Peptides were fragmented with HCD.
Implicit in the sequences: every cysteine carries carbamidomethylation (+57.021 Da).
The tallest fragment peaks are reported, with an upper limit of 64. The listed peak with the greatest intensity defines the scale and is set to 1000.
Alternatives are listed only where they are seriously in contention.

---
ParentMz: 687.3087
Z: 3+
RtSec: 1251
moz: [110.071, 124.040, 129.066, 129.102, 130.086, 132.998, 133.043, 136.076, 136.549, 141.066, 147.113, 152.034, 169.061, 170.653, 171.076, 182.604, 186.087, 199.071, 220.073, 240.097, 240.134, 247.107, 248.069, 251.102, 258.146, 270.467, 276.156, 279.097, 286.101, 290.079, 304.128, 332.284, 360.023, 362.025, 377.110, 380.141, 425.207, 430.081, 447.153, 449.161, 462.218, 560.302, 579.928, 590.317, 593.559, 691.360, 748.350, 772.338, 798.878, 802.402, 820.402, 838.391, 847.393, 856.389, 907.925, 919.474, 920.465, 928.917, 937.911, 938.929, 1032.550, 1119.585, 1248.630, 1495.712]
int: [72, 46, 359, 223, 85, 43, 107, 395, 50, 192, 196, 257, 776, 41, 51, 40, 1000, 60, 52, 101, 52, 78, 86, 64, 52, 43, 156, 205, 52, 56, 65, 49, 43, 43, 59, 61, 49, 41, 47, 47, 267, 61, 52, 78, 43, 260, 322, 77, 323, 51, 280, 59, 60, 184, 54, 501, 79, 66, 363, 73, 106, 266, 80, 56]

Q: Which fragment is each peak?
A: 147.113 (y1 +K) | 276.156 (y2 +E) | 462.218 (y4 +GE) | 590.317 (y5 +K) | 691.360 (y6 +T) | 820.402 (y7 +E) | 919.474 (y8 +V) | 1032.550 (y9 +I) | 1119.585 (y10 +S) | 560.302 (y10^2+) | 1248.630 (y11 +E) | 1495.712 (y13 +SC) | 748.350 (y13^2+) | 798.878 (y14^2+ +T) | 856.389 (y15^2+ +D) | 937.911 (y16^2+ +Y) | 186.087 (b2 +GQ) | 129.102 (y1-H2O) | 130.086 (y1-NH3) | 258.146 (y2-H2O) | 802.402 (y7-H2O) | 847.393 (y15-H2O^2+) | 928.917 (y16-H2O^2+) | 169.061 (b2-NH3) | 447.153 (b4-NH3) | 220.073 (internal SC-CO) | 248.069 (internal SC) | 251.102 (internal YD-CO) | 279.097 (internal YD) | 290.079 (internal CE) | 377.110 (internal SCE) | 133.043 (Imm-C(cam)) | 136.076 (Imm-Y)

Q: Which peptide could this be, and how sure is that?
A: GQYDTSCESIVETKGEEK
Estimated confidence: firm
Also possible: -